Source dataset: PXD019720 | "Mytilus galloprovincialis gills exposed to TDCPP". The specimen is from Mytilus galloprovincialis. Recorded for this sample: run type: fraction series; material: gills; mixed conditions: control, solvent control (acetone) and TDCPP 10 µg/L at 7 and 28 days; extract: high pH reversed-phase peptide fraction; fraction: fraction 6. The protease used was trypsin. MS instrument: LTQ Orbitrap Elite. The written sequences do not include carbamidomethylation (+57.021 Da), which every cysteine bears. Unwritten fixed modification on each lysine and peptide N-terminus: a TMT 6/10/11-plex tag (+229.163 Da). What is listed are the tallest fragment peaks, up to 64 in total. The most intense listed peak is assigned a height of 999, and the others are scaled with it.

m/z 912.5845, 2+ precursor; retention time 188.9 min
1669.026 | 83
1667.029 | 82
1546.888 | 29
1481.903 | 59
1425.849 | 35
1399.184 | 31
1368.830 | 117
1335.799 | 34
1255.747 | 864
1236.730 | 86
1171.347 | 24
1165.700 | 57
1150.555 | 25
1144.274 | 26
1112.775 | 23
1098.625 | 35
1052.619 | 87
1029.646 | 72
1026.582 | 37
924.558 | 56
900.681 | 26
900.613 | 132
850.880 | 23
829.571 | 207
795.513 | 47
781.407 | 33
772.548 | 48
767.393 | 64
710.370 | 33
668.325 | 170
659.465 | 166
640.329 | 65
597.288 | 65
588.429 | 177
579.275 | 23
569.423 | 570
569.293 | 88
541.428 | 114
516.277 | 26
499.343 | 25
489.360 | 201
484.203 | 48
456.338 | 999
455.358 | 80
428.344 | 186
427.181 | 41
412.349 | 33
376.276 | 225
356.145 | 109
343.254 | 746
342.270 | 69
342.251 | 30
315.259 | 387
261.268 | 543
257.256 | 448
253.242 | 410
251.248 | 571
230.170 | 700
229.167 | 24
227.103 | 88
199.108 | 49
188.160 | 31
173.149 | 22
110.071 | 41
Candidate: IIIPEEAGLAVLK
Estimated probability: 65%
Also possible: LIIPEEAGLAVLK (prob. 35%)
Neutral mass: 1823.154 Da
Fragment ions for the first candidate: y1 (376.28), y2 (489.36), y3 (588.43), y4 (659.47), y5 (772.55), y6 (829.57), y7 (900.61), y8 (1029.65), y10 (1255.75), y11 (1368.83), y12 (1481.90), b1 (343.25), b2 (456.34), b3 (569.42), b5 (795.51), b6 (924.56), b8 (1052.62), b9 (1165.70), b10 (1236.73), b11 (1335.80), a1 (315.26), a2 (428.34), a3 (541.43), internal-PE-CO (199.11), internal-PE (227.10), internal-PEE (356.15), internal-PEEA (427.18), internal-PEEAG (484.20), internal-PEEAGL (597.29), tag ion (230.17)